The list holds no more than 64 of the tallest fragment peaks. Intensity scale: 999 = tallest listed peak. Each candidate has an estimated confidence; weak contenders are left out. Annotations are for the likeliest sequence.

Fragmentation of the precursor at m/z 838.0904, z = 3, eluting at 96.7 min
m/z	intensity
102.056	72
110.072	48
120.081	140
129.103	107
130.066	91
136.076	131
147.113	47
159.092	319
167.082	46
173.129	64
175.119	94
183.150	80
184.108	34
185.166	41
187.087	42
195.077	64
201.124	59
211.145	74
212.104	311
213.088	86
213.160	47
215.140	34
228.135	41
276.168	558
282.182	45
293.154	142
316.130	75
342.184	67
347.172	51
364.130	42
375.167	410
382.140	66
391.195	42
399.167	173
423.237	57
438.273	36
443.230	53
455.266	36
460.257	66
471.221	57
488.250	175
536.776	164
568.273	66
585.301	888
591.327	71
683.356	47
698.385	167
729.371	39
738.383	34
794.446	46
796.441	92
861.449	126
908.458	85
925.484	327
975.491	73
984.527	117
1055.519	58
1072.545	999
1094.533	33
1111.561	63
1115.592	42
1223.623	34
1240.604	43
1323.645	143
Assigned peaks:
ion	m/z
y1	175.119
y2	276.168
y3	391.195
y4	488.250
y5	585.301
y5(2+)	293.154
y6	698.385
y7	861.449
y8	975.491
y9	1072.545
y9(2+)	536.776
b3	342.184
b4	455.266
b6	683.356
b7	796.441
b8	925.484
b9	1111.561
b10	1240.604
y4-NH3	471.221
y5-NH3	568.273
y9-NH3	1055.519
b8-NH3	908.458
b9-NH3	1094.533
b11-H2O	1323.645
internal-TV-CO	173.129
internal-PI-CO	183.150
internal-PN-CO	184.108
internal-TV	201.124
internal-PI	211.145
internal-PN	212.104
internal-PD	213.088
internal-IN	228.135
internal-EW	316.130
internal-PNY	375.167
internal-PIIN	438.273
imm E	102.056
imm Y	136.076
imm W	159.092
Peptide matches:
#1 MPIINNLEWETVPNYLPPDTR, 99%
Mods: none; Elemental formula: C114H174N28O34S; Calculated monoisotopic mass: 2511.2468 Da; Explained intensity: 79%; Protein match: rRNA methyltransferase 3, mitochondrial (MRM3, Q9HC36); Organism: Homo sapiens; Neutral mass: 2511.249 Da

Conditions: The sample was taken from Homo sapiens. Experimental condition: material: bladder tissue; method: LC-MS/MS, Q Exactive HF. Proteolysis: trypsin. Dissociation method: HCD.